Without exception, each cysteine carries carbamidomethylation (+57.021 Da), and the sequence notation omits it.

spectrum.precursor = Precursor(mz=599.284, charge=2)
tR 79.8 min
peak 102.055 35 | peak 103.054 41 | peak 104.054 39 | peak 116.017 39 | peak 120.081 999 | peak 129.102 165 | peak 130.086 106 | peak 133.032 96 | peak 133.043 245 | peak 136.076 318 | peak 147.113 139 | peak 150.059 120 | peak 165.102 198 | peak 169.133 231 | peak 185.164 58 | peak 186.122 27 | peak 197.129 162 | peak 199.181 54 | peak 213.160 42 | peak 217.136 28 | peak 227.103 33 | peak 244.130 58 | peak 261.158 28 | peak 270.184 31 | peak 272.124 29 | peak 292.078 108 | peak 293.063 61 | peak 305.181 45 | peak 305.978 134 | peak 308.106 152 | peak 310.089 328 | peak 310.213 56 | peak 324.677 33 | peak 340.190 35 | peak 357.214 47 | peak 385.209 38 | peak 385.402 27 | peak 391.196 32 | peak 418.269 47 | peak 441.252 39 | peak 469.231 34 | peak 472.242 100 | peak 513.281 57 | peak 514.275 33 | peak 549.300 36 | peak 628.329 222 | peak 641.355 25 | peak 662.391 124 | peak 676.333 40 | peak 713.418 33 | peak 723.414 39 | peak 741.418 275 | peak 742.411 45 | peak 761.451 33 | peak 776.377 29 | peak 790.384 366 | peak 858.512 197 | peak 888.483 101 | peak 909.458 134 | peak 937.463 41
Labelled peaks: 104.054 = immonium M; 120.081 = immonium F; 133.043 = immonium C(cam); 150.059 = y1; 227.103 = b2-NH3; 244.130 = b2; 270.184 = int(GVI); 272.124 = int(DGV); 292.078 = y2-H2O; 310.089 = y2; 340.190 = b3-NH3; 357.214 = b3; 385.209 = int(IDGV); 472.242 = b4; 628.329 = b6; 713.418 = a7; 723.414 = b7-H2O; 741.418 = b7; 888.483 = b8
Likeliest peptide: KDIDGVIFCM
Assignment confidence: 99%
Not ruled out: none
PTMs: only the fixed ones
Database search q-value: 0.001
Protein: (R)-2-hydroxyisocaproyl-CoA dehydratase beta subunit (hadC, Q5U923)
Position in protein: 312-321
Species: Clostridioides difficile
Precursor neutral mass: 1196.553 Da

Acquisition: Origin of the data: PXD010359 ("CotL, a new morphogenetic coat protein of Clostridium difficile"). Organism of origin: Clostridioides difficile 630. Sample details: strain: 630; material: spores; extract: total spore proteins, urea 8 M. The proteins underwent trypsin digestion. The measurements used Q Exactive HF as the mass spectrometer and HCD for fragmentation.